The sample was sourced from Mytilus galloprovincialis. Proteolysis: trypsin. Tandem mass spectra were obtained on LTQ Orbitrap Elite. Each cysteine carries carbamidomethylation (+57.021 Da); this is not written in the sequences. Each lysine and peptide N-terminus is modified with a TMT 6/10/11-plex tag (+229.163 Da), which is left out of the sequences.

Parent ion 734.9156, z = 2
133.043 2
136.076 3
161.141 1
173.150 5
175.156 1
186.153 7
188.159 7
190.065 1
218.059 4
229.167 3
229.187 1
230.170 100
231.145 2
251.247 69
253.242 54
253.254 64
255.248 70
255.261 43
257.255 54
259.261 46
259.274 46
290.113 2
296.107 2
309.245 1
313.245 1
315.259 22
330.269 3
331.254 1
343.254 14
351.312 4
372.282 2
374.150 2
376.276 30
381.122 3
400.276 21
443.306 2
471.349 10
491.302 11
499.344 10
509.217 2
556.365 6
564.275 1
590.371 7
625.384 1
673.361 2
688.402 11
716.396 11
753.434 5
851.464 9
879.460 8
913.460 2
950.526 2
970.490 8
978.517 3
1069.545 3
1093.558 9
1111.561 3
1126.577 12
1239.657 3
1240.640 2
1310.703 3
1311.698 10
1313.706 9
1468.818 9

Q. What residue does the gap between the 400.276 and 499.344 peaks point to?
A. A gap of 99.068 fits valine (V), residue mass 99.068.

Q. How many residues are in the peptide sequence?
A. The peptide has 9 residues.

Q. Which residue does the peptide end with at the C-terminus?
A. K (lysine).

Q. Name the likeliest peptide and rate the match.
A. IGVGCYVDK
Confidence: secure

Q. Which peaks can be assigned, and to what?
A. 133.043 imm C(cam), 136.076 imm Y, 230.170 intact tag, 315.259 a1, 343.254 b1, 372.282 a2, 374.150 int. GVGC, 376.276 y1, 381.122 int. GCY, 400.276 b2, 471.349 a3, 491.302 y2, 499.344 b3, 556.365 b4, 590.371 y3, 688.402 a5, 716.396 b5, 753.434 y4, 851.464 a6, 879.460 b6, 913.460 y5, 970.490 y6, 1069.545 y7, 1093.558 b8, 1126.577 y8, 1468.818 precursor

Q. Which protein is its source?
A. Vitellogenin domain-containing protein (MGAL_10B076141, A0A8B6HLJ4), residues 475 to 483 (not unique: other genes encoding it, 1).

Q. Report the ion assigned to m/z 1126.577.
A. That's y8 at m/z 1126.577, in other words the last 8 residues (GVGCYVDK), charge 1+.